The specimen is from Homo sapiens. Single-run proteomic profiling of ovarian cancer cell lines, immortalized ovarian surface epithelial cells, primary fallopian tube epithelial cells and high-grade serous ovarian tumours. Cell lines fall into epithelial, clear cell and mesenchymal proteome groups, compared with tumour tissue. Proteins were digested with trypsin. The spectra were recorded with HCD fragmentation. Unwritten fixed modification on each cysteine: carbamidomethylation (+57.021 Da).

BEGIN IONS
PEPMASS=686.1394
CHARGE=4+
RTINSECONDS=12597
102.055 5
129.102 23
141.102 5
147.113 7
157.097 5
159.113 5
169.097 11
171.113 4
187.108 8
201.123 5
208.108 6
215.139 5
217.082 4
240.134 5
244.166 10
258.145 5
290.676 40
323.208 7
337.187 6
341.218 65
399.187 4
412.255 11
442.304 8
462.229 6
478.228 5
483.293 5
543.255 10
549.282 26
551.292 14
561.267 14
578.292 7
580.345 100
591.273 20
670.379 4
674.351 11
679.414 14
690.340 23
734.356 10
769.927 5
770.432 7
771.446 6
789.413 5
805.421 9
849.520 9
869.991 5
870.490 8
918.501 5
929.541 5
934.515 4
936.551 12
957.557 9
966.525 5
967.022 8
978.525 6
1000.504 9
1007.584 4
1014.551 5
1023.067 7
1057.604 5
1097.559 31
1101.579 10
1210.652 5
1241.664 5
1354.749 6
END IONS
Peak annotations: y1 +K (147.113), y2 +P (244.166), y3 +P (341.218), y3^2 (171.113), y4 +A (412.255), y5 +A (483.293), y6 +P (580.345), y6^2 (290.676), y7 +V (679.414), y9 +GL (849.520), y10 +S (936.551), y11 +A (1007.584), y1-18 (129.102), y3-18 (323.208), b2-18 (208.108), b5-17 (478.228), b6-18 (578.292), b9-18 (805.421), b10-18 (918.501), b20-18^2 (966.525), b20-17^2 (967.022), b21-18^2 (1023.067), internal-PA-28 (141.102), internal-PA (169.097), internal-SL (201.123), internal-TI (215.139), internal-PAA (240.134), internal-SGL (258.145), internal-PAAP (337.187)
Match: QPAPTTIGGLNKKPMSLASGLVPAAPPK [highly likely]
Intensity explained: 56%
Species: Homo sapiens
Residues the ladder does not order: Q1-L17, G20-L21